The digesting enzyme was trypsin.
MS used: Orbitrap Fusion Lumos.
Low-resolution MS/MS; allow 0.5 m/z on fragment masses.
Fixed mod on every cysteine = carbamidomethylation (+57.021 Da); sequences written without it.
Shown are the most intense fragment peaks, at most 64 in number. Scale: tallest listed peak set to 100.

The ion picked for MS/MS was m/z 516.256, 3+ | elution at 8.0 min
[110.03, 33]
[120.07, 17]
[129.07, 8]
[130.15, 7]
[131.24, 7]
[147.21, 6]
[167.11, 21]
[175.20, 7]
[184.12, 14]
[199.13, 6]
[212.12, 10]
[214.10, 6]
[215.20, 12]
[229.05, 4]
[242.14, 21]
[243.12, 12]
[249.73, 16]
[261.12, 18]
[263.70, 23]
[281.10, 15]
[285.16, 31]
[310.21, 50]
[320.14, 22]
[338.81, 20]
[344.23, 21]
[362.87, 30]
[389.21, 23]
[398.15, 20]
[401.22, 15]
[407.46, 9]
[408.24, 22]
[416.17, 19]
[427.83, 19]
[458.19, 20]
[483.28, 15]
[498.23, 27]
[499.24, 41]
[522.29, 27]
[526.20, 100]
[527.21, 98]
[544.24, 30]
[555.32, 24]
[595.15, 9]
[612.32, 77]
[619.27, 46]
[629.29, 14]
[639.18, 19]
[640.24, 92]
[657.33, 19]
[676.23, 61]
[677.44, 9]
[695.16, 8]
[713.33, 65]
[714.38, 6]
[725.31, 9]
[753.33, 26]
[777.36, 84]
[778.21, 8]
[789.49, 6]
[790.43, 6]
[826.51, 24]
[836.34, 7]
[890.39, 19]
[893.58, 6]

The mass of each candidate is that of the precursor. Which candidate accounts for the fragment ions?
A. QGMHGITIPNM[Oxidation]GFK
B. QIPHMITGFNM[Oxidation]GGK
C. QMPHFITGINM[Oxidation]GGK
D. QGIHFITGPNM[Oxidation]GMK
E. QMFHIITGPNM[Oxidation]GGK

E, sequence QMFHIITGPNM[Oxidation]GGK. In terms of matched b and y ions, the counts are 6 for A, 7 for B, 7 for C, 2 for D and 15 for E.

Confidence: very strong, 99%
Peaks accounted for:
147.21,y1
261.12,y3
131.24,y3++
408.24,y4
522.29,y5
619.27,y6
310.21,y6++
676.23,y7
338.81,y7++
777.36,y8
890.39,y9
544.24,b4
657.33,b5
129.07,y1-H2O
242.14,b2-H2O
526.20,b4-H2O
629.29,a5
389.21,y8++ or b3-H2O
110.03,Imm-H
120.07,Imm-F
778.21,y8 iso1